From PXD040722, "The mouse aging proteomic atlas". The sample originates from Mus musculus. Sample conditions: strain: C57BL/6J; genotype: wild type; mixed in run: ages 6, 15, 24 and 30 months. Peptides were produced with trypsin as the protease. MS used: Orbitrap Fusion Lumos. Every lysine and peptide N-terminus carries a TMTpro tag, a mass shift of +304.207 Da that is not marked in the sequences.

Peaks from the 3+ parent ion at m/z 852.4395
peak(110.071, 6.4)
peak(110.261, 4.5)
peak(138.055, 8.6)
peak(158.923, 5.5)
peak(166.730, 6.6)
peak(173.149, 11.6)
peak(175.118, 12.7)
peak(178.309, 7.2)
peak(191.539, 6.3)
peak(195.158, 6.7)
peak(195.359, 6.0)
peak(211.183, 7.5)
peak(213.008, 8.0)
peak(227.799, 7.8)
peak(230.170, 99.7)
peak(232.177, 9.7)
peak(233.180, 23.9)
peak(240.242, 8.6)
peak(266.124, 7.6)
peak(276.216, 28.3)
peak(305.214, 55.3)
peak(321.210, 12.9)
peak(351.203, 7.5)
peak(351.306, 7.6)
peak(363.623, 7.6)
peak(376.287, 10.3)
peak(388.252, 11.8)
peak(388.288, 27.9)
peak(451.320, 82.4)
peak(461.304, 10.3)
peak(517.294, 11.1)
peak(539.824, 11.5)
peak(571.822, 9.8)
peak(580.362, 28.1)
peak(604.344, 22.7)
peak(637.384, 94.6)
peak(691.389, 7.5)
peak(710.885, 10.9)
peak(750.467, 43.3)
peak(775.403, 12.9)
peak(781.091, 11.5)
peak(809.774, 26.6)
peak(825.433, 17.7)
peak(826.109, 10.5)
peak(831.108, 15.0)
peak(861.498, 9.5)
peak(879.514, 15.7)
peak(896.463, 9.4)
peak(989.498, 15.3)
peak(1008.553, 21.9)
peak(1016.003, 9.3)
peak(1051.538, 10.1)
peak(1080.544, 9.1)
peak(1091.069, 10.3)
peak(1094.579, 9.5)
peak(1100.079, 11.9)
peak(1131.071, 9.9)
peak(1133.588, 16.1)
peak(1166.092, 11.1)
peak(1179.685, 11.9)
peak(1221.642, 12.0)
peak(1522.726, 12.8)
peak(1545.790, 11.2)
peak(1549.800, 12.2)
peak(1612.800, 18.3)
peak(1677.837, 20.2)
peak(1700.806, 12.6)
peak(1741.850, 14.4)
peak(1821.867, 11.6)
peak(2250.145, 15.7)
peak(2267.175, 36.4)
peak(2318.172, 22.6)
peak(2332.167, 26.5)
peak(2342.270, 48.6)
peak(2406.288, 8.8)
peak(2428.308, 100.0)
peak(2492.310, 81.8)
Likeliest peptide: M(ox)EKEEM(ox)EEELGEK
Certainty: 0.99
Close rivals: nothing close
Mass error: +0.1 ppm; Matched intensity: 29%; Bonds covered: 7 of 12; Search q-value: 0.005; Protein: Cingulin (Cgn, P59242); Protein positions: 582-594; Taxon: Mus musculus; Observed mass: 2554.297 Da
Fragment annotation: 305.214 cleaved tag, 451.320 y1, 517.294 b2-CH4SO, 571.822 b4^2, 580.362 y2, 637.384 y3, 691.389 int EKE, 750.467 y4, 831.108 precursor-CH4SO^3, 861.498 y5-H2O, 879.514 y5, 1008.553 y6, 1612.800 b8-CH4SO, 1741.850 b9-CH4SO